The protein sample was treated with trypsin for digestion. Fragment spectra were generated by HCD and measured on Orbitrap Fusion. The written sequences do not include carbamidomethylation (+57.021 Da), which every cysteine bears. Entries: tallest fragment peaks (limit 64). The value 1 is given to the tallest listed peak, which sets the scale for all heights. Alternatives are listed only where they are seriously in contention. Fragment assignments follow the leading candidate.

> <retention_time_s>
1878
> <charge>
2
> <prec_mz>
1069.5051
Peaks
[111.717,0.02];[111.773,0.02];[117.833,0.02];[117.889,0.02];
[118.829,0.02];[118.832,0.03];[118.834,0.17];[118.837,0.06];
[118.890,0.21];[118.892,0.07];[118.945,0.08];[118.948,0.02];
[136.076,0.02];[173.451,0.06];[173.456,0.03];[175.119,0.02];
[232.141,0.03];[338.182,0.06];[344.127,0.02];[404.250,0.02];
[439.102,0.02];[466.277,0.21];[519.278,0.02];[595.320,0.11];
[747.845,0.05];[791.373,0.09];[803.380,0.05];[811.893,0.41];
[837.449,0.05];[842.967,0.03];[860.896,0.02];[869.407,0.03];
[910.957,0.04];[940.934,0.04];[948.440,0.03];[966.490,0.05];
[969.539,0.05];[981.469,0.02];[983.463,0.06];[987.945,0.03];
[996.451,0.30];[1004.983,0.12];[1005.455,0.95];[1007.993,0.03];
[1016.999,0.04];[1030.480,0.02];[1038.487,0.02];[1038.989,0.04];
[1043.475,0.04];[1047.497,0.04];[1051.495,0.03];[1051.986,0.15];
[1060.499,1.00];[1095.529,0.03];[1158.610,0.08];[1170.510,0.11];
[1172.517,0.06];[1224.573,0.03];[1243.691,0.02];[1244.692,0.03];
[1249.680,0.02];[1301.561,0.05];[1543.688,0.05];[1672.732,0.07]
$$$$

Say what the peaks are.
y3 466.277, y4 595.320, y6 837.449, y7 966.490, y8 1095.529, y9 1224.573, y12^2 811.893, y13^2 869.407, y15^2 948.440, y16^2 1004.983, b9 1043.475, b10 1172.517, b11 1301.561, b13 1543.688, b14 1672.732, b16^2 996.451, y12-NH3^2 803.380, y13-NH3^2 860.896, b16-NH3^2 987.945, precursor-H2O^2 1060.499, imm(Y) 136.076

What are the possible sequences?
{"ELGTDNQREEEIEEYRK": "almost certain"}

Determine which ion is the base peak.
The peak at m/z 1060.499 is precursor-H2O^2: the whole peptide after loss of water.

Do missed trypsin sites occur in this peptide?
Cleavage did not occur after R8 and R16; the total is 2.

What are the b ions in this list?
b9, b10, b11, b13, b14 and b16.

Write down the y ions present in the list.
y3, y4, y6, y7, y8, y9, y12, y13, y15 and y16.